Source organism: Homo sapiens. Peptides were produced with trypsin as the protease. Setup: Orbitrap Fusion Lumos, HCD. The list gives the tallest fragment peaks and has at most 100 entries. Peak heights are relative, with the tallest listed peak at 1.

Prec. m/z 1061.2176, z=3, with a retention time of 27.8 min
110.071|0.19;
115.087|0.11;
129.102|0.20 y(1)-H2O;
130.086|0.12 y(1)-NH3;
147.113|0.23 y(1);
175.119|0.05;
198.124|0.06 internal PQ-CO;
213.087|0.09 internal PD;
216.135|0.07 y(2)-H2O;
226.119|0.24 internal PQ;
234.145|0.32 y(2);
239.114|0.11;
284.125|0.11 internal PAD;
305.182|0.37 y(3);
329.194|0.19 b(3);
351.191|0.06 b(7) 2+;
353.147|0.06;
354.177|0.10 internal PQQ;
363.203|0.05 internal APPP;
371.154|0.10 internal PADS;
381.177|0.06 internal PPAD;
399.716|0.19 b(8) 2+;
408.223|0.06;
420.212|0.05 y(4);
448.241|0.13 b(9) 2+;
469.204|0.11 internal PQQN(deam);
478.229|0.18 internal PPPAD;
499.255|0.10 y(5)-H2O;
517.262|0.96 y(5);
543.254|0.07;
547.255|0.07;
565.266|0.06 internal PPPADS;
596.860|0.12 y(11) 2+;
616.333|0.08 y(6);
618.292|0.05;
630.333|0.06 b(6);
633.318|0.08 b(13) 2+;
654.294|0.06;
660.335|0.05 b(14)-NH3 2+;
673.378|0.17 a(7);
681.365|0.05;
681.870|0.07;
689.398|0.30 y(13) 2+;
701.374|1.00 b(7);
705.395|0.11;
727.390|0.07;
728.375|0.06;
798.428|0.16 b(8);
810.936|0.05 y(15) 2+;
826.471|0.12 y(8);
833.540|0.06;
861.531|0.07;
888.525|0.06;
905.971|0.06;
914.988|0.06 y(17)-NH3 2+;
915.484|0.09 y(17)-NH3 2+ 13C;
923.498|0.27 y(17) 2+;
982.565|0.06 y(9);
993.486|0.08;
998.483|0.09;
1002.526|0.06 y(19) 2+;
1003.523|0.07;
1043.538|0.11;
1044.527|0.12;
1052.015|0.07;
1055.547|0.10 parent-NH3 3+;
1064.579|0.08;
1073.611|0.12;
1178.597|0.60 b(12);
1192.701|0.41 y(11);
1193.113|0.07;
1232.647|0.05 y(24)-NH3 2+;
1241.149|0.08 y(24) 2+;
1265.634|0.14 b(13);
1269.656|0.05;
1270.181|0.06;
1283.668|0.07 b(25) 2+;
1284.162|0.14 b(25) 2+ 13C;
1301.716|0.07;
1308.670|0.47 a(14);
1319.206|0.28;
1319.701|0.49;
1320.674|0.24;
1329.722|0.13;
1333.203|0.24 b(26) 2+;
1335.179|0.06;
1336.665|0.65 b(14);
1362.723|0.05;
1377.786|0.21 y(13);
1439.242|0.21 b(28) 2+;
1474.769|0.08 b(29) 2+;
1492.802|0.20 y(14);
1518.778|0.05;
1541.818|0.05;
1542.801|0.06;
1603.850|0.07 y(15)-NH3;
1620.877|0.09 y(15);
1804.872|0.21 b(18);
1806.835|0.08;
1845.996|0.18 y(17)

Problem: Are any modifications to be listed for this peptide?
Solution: Yes, it is modified: deamidation on N18.

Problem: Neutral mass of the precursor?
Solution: 3180.631 Da = 3 × (m/z − 1.00728).

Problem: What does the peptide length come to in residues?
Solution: It has 31 residues.

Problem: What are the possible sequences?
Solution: TARPFGAPPPADSAPQQN(deam)GQPLRPLVPDASK
Confidence: confident, 99%

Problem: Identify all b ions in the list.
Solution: b3, b6, b7, b8, b9, b12, b13, b14, b18, b25, b26, b28 and b29.